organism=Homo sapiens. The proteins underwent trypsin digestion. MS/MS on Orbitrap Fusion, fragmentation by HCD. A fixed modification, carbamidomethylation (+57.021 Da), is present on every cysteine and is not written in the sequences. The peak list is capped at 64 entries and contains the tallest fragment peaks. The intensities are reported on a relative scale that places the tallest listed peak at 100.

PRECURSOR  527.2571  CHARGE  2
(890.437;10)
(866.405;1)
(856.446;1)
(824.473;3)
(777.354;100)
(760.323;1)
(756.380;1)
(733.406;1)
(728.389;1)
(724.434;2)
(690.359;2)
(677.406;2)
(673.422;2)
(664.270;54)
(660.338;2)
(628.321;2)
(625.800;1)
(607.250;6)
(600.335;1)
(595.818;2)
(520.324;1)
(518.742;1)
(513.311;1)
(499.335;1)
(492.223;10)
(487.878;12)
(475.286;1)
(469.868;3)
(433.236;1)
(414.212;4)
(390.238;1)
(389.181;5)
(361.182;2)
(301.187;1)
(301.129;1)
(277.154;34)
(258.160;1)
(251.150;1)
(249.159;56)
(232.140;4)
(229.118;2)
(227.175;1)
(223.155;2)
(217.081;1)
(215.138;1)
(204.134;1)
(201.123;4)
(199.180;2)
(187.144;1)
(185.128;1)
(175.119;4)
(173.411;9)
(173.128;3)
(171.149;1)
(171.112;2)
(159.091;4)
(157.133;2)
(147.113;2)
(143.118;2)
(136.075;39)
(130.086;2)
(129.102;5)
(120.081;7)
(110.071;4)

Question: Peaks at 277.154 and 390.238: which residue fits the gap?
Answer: Spacing 113.084 -> leucine or isoleucine (L/I), residue mass 113.084.

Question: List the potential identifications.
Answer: YLLGDMEGR (prob. 99%)

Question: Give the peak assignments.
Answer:
imm. Y: 136.075
internal-LG-CO: 143.118
internal-LG: 171.112
y1: 175.119
internal-LL-CO: 199.180
internal-LL: 227.175
y2: 232.140
a2: 249.159
b2: 277.154
y3: 361.182
y7²⁺: 389.181
b3: 390.238
y4: 492.223
precursor-NH3²⁺: 518.742
y5: 607.250
y6: 664.270
y7-NH3: 760.323
y7: 777.354
y8: 890.437

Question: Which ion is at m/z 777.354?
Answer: m/z 777.354 is labelled y7, which refers to the last 7 residues (LGDMEGR), charge 1+.